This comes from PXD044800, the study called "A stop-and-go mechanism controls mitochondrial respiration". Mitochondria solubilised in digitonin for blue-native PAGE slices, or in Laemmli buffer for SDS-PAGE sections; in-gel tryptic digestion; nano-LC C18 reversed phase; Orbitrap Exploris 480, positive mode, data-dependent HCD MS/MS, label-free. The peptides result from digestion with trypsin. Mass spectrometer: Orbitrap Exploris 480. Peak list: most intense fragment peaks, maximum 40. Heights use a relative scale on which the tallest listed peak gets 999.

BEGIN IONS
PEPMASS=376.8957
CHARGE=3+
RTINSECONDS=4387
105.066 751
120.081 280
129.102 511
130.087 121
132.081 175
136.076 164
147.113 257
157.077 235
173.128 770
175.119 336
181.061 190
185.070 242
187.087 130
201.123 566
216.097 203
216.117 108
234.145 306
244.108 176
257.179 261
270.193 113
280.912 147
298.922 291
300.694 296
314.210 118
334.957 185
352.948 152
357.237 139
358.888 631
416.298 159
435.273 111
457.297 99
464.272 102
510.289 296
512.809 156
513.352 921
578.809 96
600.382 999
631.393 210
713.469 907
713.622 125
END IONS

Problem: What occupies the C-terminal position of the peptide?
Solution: It is arginine (R).

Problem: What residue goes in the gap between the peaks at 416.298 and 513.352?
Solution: Spacing 97.054 -> proline (P), residue mass 97.053.

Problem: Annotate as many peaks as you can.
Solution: 175.12 y_1 | 416.30 y_3 | 513.35 y_4 | 257.18 y_4++ | 600.38 y_5 | 300.69 y_5++ | 713.47 y_6 | 357.24 y_6++ | 457.30 y_8++ | 216.10 b_2 | 512.81 y_9-NH3++ | 314.21 int(SLL)

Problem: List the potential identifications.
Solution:
1) SQSLLSPLKR [high, 99%]